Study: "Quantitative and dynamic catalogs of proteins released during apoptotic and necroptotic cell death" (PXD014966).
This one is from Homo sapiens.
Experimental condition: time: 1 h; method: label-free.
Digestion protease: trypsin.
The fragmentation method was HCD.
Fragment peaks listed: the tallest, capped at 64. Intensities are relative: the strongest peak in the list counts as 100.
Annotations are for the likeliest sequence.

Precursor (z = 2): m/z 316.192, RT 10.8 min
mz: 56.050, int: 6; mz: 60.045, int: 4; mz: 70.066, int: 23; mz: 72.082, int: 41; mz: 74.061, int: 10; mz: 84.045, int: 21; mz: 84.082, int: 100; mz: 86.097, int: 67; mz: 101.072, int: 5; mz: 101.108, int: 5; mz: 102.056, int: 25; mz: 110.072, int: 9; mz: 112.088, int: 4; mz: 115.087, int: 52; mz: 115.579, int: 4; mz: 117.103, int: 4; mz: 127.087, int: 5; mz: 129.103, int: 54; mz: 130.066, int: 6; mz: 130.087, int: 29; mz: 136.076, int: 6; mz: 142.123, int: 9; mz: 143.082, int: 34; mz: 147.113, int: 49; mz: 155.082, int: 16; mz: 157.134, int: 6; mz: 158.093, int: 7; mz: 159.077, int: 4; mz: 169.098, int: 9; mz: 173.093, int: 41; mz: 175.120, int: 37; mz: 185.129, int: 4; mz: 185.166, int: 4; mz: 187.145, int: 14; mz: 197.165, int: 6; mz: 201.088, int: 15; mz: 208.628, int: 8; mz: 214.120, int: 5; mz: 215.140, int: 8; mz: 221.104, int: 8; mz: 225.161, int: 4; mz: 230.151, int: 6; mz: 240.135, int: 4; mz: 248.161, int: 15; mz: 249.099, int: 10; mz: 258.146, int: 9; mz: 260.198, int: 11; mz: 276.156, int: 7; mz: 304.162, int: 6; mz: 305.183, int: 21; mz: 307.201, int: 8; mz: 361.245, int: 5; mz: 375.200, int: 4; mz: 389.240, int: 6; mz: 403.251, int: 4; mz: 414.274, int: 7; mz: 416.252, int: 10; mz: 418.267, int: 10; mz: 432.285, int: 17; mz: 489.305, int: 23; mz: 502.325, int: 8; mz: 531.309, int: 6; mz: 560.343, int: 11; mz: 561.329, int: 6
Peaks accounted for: y1 = 147.113; y2 = 248.161; y3 = 305.183; y4 = 418.267; y5 = 489.305; y6 = 560.343; b2 = 143.082; b3 = 214.120; y1-H2O = 129.103; y1-NH3 = 130.087; y2-H2O = 230.151; a2 = 115.087; imm(T) = 74.061; imm(K-NH3) = 84.082; imm(L/I) = 86.097; imm(K) = 101.108
Leading candidate: AAALGTK 0.99
Mods: none
Bonds covered: 6 of 6
Protein: Replication factor C subunit 1 (RFC1, P35251)
Precursor neutral mass: 630.369 Da
Order taken from the database: none